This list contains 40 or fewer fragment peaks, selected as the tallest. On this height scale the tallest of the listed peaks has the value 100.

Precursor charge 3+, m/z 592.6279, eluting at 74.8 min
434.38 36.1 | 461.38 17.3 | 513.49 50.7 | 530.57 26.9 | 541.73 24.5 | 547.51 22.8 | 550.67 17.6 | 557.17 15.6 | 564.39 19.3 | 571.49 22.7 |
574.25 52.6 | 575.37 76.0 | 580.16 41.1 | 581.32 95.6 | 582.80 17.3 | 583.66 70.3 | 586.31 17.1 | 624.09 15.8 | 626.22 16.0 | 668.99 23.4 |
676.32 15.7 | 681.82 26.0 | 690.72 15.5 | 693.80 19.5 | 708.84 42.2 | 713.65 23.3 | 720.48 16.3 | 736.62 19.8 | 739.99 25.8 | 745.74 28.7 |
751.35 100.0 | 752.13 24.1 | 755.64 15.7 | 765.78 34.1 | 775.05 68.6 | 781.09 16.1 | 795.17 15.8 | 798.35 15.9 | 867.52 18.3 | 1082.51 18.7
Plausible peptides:
* LNPETANWVGLFDSGR (90%)
Molecular formula: C79H118N22O25
Precursor mass error: -1.1 ppm
Bond coverage: 6 of 15
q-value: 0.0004
Protein's organism: Bacteroides thetaiotaomicron
Observed mass: 1774.862 Da
Stretches of unproven order: L1-N2, P3-A6, N7-V9, D13-R16
Peak labels: y4 = 434.38 | b9++ = 513.49 | b10++ = 541.73 | y5 = 581.32 | b6 = 626.22 | y6-H2O = 676.32 | b13-H2O++ = 720.48 | y7 = 751.35 | y14++ = 775.05 | b10 = 1082.51

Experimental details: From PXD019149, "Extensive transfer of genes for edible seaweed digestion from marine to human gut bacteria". Species of origin: Bacteroides thetaiotaomicron. Sample details: strain: 3731. Cleaved with trypsin. Run on LTQ Orbitrap Classic, fragmented with CID. MS2 resolution: low (0.5 m/z tolerance).